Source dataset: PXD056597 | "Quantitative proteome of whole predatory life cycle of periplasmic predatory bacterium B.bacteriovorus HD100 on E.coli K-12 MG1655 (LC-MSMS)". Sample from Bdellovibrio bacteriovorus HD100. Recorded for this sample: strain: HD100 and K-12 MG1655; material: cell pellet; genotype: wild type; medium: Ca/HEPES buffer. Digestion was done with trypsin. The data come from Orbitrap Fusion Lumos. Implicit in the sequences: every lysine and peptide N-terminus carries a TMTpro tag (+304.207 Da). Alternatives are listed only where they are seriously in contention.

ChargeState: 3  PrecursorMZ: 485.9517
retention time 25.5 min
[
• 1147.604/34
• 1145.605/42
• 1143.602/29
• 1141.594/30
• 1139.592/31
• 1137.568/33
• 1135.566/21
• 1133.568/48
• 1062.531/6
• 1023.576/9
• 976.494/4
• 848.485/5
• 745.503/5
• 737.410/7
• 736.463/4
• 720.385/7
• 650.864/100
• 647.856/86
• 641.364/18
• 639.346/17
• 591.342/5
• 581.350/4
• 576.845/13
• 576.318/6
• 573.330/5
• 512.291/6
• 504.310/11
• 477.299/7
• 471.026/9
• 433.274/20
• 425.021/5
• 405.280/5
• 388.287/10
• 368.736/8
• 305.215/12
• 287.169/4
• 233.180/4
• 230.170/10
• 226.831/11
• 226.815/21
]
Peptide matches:
#1 QASEKER	99%
Molecular formula: C49[13C]14H108N14[15N]4O20; Precursor mass error: -0.4 ppm; Share of listed intensity explained: 18%; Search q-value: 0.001; Source protein: FecR protein domain-containing protein (Bd1740, Q6MM97); Position in protein: 215-221; Precursor neutral mass: 1454.833 Da; Order not shown by the fragments: none
Assignments: 433.274 = b1, 641.364 = b6 2+, 576.845 = b5 2+, 305.215 = intact tag, 504.310 = b2, 1023.576 = y6, 368.736 = y3 2+, 720.385 = b4, 512.291 = y6 2+, 591.342 = b3, 848.485 = y4-NH3, 573.330 = b3-H2O, 405.280 = a1, 736.463 = y3